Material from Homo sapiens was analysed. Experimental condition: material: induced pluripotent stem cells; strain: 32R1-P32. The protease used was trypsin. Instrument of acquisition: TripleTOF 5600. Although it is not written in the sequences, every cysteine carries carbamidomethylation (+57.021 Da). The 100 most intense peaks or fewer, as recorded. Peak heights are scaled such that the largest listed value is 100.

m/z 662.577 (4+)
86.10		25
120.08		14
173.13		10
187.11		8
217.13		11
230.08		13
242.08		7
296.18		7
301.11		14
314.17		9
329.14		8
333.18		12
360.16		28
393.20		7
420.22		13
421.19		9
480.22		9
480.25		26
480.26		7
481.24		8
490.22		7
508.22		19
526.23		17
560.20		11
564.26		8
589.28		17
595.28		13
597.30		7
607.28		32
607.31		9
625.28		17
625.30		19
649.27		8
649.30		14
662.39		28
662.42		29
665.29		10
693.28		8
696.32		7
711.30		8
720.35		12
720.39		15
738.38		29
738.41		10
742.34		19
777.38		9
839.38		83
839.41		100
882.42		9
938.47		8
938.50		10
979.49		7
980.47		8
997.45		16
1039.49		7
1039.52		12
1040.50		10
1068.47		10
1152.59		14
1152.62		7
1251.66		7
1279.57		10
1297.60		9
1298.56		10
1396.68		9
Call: ETAHSVLGSDANDVVITVPFDFGEK, probability 99%
Modifications: none
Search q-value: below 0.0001
Ion assignments: 86.10 (L/I immonium), 120.08 (F immonium), 187.11 (int SV), 230.08 (int ND), 301.11 (int DAN), 329.14 (int NDV), 333.18 (y3), 421.19 (b4-H2O), 480.25 (y4), 508.22 (b5-H2O), 526.23 (b5), 595.28 (y5), 597.30 (a6), 607.28 (b6-H2O), 625.30 (b6), 649.30 (b13++), 738.38 (b7), 742.34 (y6), 777.38 (b8-H2O), 839.38 (y7), 882.42 (b9), 938.47 (y8), 997.45 (b10), 1039.52 (y9), 1152.59 (y10), 1251.66 (y11), 1279.57 (b13-H2O)